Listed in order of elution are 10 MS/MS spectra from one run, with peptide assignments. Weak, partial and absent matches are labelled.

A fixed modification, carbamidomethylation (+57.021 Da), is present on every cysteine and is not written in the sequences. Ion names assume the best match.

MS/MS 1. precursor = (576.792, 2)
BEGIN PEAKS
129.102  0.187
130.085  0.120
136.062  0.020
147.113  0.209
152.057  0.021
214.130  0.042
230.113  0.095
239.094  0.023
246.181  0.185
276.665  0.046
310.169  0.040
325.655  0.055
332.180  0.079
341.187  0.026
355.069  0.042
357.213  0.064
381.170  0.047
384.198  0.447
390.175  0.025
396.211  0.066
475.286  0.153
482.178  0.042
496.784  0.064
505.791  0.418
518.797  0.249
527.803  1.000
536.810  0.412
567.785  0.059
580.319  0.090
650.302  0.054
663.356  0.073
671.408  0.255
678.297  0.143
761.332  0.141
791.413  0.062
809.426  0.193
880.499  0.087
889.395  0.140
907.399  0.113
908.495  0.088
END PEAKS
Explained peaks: {"y1": 147.113, "y2": 246.181, "y4": 475.286, "y6": 671.408, "b2": 214.130, "b4": 482.178, "b6": 678.297, "b7++": 390.175, "b8": 907.399, "y1-H2O": 129.102, "y1-NH3": 130.085, "y3-NH3": 357.213, "b4-H3PO4": 384.198, "b6-H3PO4": 580.319, "b7-H2O": 761.332, "b7-H3PO4++": 341.187, "b7-H2O++": 381.170, "b8-H3PO4": 809.426, "b8-H2O": 889.395, "b9-H3PO4": 908.495, "a6": 650.302, "precursor-H3PO4++": 527.803, "precursor-H2O++": 567.785, "TQ internal": 230.113}
Best candidate: RGTS(+79.97)PVTQVK 85%; or RGT(+79.97)SPVTQVK 15%
Theoretical neutral mass: 1151.5700 Da
Share of listed intensity explained: 69%

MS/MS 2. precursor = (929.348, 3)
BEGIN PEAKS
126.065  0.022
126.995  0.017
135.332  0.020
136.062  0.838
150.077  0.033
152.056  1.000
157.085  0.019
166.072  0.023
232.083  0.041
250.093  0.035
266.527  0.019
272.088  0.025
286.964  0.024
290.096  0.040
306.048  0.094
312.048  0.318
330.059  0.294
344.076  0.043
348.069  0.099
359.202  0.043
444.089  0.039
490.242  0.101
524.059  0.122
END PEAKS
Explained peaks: {"y3": 359.202, "y4": 490.242, "b3": 290.096, "b3-H2O": 272.088}
Best candidate: SSDVHSSGSSDAHMDASGPSDS(+79.97)DMPSR 15%; or SSDVHSSGSSDAHMDASGPS(+79.97)DSDMPSR 15%; or SSDVHSSGSSDAHMDAS(+79.97)GPSDSDMPSR 10%

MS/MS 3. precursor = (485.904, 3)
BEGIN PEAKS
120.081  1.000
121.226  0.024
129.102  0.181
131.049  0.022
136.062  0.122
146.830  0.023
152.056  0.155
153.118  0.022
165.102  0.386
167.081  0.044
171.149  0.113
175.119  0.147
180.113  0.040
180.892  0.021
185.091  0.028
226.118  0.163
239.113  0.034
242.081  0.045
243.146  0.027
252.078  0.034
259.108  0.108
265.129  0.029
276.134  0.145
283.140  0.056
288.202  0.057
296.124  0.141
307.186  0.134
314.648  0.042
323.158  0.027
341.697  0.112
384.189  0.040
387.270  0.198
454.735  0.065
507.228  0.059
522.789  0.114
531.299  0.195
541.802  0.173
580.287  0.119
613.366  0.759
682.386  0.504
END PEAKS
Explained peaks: {"y1": 175.119, "y2": 288.202, "y3": 387.270, "y5": 613.366, "y5++": 307.186, "y7++": 454.735, "b2": 276.134, "y6-H3PO4": 682.386, "y6-H3PO4++": 341.697, "y10-H3PO4++": 541.802, "b2-NH3": 259.108, "NK internal": 243.146, "Imm-F": 120.081}
Best candidate: FQTGNKS(+79.97)PEVLR 99%
Theoretical neutral mass: 1454.6919 Da
Share of listed intensity explained: 60%

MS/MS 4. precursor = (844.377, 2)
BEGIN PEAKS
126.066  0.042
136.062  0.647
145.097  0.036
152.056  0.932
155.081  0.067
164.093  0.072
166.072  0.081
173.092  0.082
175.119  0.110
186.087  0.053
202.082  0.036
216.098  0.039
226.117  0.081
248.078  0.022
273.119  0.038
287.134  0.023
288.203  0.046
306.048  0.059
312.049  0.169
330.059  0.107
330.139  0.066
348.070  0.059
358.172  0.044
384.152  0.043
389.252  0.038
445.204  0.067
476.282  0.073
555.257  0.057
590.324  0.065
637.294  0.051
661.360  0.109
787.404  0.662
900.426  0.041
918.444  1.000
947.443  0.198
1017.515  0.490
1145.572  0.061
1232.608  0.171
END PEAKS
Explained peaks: {"y1": 175.119, "y2": 288.203, "y3": 389.252, "y4": 476.282, "y5": 590.324, "y6": 661.360, "b2": 173.092, "b4": 358.172, "b5": 445.204, "y8-H3PO4": 787.404, "y9-H3PO4": 918.444, "y10-H3PO4": 1017.515, "y11-H3PO4": 1145.572, "y12-H3PO4": 1232.608, "b2-H2O": 155.081, "b3-H2O": 226.117, "b6-H2O": 555.257, "a2": 145.097, "AN internal": 186.087, "NS internal": 202.082, "SQ internal": 216.098, "ANS internal": 273.119, "TAN internal": 287.134, "NSQ internal": 330.139}
Best candidate: ATANSQVMGS(+79.97)ANSTLR 99%
Theoretical neutral mass: 1686.7396 Da
Share of listed intensity explained: 58%

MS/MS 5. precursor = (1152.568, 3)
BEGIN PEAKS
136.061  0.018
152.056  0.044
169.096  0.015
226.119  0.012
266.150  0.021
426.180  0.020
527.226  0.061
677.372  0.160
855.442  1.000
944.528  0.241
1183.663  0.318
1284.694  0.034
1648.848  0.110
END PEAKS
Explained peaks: {"y7": 677.372, "y10": 944.528, "y13": 1183.663, "y14": 1284.694, "y18++": 855.442, "b3": 226.119, "b18-H3PO4": 1648.848, "AP internal": 169.096, "APP internal": 266.150, "PPAC internal": 426.180, "PPACT internal": 527.226}
Best candidate: GAPS(+79.97)PGVLGPHASEPQLAPPACTPAAPAVPGPPGPR 45%; or GAPSPGVLGPHAS(+79.97)EPQLAPPACTPAAPAVPGPPGPR 15%

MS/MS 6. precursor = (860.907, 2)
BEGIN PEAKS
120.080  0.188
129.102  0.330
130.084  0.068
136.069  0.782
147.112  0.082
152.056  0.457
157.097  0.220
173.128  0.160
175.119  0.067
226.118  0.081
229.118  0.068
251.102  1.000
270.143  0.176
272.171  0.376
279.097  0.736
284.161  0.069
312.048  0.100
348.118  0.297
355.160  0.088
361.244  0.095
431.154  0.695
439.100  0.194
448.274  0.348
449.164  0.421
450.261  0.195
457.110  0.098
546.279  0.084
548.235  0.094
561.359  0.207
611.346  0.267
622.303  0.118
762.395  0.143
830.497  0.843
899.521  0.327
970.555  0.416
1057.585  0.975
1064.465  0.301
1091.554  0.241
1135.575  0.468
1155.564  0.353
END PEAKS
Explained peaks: {"y1": 147.112, "y3": 361.244, "y4": 448.274, "y5": 561.359, "y8": 830.497, "y11": 1155.564, "b2": 279.097, "y1-H2O": 129.102, "y1-NH3": 130.084, "y9-H3PO4": 899.521, "y9-H3PO4++": 450.261, "y10-H3PO4": 970.555, "y11-H3PO4": 1057.585, "b3-H2O": 348.118, "b4-H2O": 449.164, "b5-H2O": 548.235, "a2": 251.102, "PTA internal": 270.143}
Best candidate: DYSTVSAS(+79.97)PTALSTLK 99%
Theoretical neutral mass: 1719.7968 Da
Share of listed intensity explained: 57%

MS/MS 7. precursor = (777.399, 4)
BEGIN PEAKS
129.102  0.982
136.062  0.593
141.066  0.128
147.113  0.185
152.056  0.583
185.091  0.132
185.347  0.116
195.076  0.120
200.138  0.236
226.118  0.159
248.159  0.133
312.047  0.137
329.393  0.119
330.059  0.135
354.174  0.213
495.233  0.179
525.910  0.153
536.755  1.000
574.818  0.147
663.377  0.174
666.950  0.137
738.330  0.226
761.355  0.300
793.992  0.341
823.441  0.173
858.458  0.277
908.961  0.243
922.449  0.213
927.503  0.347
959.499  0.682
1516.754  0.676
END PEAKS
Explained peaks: {"y1": 147.113, "y2": 248.159, "y6": 738.330, "y8": 922.449, "y13": 1516.754, "y15++": 858.458, "y16++": 908.961, "y17++": 959.499, "b7": 761.355, "b9++": 495.233, "y1-H2O": 129.102, "b7-H3PO4": 663.377, "b10-H2O++": 536.755, "AK internal": 200.138, "PQ internal": 226.118, "PQQ internal": 354.174}
Best candidate: TS(+79.97)PKPAVVETVTTAKPQQIQALM(+15.99)DEVTK 80%; or T(+79.97)SPKPAVVETVTTAKPQQIQALM(+15.99)DEVTK 10%

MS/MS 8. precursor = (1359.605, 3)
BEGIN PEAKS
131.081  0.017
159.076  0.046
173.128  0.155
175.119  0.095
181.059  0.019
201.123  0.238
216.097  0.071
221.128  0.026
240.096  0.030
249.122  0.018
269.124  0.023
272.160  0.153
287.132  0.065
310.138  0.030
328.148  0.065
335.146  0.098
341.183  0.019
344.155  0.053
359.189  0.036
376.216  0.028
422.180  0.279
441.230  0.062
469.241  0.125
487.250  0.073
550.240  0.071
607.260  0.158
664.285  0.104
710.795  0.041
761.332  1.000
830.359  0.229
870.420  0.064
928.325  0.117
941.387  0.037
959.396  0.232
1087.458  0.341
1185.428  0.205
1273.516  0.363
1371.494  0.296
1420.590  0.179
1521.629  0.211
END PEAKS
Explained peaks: {"y1": 175.119, "y2": 335.146, "y3": 422.180, "y4": 550.240, "y5": 607.260, "y6": 664.285, "y7": 761.332, "y8": 928.325, "y11": 1185.428, "y13": 1371.494, "b2": 201.123, "b3": 272.160, "b4": 359.189, "b5": 487.250, "y8-H3PO4": 830.359, "y9-H3PO4": 959.396, "y11-H3PO4": 1087.458, "y13-H3PO4": 1273.516, "y14-H3PO4": 1420.590, "y14-H3PO4++": 710.795, "y15-H3PO4": 1521.629, "b4-H2O": 341.183, "b5-H2O": 469.241, "a2": 173.128, "AS-CO internal": 131.081, "AS internal": 159.076, "SQ internal": 216.097, "TF-CO internal": 221.128, "TF internal": 249.122, "ASQ-H2O internal": 269.124, "ASQ internal": 287.132, "PTE-H2O internal": 310.138, "PTE internal": 328.148, "QSQ internal": 344.155, "PTEL internal": 441.230}
Best candidate: SLASQPTELNSEVLEQSQQSTSLTFGEGAES(+79.97)PGGQSCR 90%
Theoretical neutral mass: 4075.7954 Da
Share of listed intensity explained: 97%

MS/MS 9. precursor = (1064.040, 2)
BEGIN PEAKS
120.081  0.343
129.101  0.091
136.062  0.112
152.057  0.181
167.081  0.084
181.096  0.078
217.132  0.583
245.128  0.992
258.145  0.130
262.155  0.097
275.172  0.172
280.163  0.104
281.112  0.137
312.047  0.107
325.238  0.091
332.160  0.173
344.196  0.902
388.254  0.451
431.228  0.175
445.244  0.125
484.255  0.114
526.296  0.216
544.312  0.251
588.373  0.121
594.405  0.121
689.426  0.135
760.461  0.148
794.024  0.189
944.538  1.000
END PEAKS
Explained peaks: {"y2": 275.172, "y3": 388.254, "y5": 588.373, "y6": 689.426, "y7": 760.461, "y9": 944.538, "b4": 445.244, "b5": 544.312, "y1-H2O": 129.101, "y2-NH3": 258.145, "b3-H2O": 280.163, "b5-H2O": 526.296, "PF-CO internal": 217.132, "PF internal": 245.128, "SPF internal": 332.160, "PFV internal": 344.196, "SPFV internal": 431.228, "Imm-F": 120.081}
Best candidate: LSPFVLSAGSGS(+79.97)PSATSILQK 60%; or LSPFVLSAGS(+79.97)GSPSATSILQK 15%; or LSPFVLS(+79.97)AGSGSPSATSILQK 15%

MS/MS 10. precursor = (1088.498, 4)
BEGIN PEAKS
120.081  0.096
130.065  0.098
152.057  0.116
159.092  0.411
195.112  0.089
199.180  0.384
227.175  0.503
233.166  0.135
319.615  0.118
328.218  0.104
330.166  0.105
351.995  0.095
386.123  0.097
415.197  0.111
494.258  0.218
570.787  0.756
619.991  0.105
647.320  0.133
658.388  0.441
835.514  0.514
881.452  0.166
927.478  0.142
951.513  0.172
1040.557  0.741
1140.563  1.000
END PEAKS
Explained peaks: {"y4": 494.258, "y10": 1140.563, "y10++": 570.787, "b2": 227.175, "b3": 328.218, "b9": 951.513, "a2": 199.180, "PP internal": 195.112, "PSMV internal": 415.197, "Imm-W": 159.092}
Best candidate: LITEPPQATLWS(+79.97)PSMVCGMTTPPTS(+79.97)PGNVPPDLSHPYSK 20%; or LITEPPQATLWSPSMVCGMTT(+79.97)PPTS(+79.97)PGNVPPDLSHPYSK 10%; or LITEPPQATLWS(+79.97)PSMVCGMTT(+79.97)PPTSPGNVPPDLSHPYSK 10%

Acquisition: This sample is of Homo sapiens origin. Urea lysis, trypsin digestion, Oasis HLB desalting, TiO2 phosphopeptide enrichment; LC-MS/MS on Dionex UltiMate 3000 with Q Exactive Plus, 60 min gradient, data-dependent HCD acquisition. Conditions of this sample: material: cancer cell line. Proteolysis: trypsin. Data acquired on Q Exactive Plus.